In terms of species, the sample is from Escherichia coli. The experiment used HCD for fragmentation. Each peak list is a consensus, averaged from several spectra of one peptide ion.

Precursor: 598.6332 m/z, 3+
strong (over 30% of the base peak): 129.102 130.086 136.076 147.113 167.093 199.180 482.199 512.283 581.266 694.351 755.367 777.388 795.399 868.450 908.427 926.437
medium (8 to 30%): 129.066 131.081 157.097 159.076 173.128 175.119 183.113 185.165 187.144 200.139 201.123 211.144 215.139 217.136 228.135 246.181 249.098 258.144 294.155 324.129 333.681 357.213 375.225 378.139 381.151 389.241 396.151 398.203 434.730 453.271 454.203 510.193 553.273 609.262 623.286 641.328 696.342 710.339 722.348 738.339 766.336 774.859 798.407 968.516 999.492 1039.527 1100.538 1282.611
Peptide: SAEH[+57.0215]VLTMLNEHEVK, medium / SAE[+57.0215]HVLTMLNEHEVK, very low
The peaks do not settle the modification site.
Organism: Escherichia coli
Annotation for the first candidate:
129.102 → y1-H2O
130.086 → y1-NH3
131.081 → a2
147.113 → y1
159.076 → b2
187.144 → int. LT-CO
200.139 → int. LN-CO
215.139 → int. LT
228.135 → int. LN
246.181 → y2
294.155 → int. H[+57.0215]V
324.129 → int. EH[+57.0215]
357.213 → y3-H2O
375.225 → y3
378.139 → int. EHE-H2O
381.151 → int. NEH
396.151 → int. EHE
398.203 → b7++
434.730 → y7++
454.203 → a4
482.199 → b4
510.193 → int. NEHE
512.283 → y4
553.273 → a5
581.266 → b5
641.328 → y5
694.351 → b6
710.339 → b12++
738.339 → y6-NH3
755.367 → y6
774.859 → b13++
777.388 → b7-H2O
795.399 → b7
868.450 → y7
908.427 → b8-H2O
926.437 → b8
999.492 → y8
1039.527 → b9
1100.538 → y9
1282.611 → b11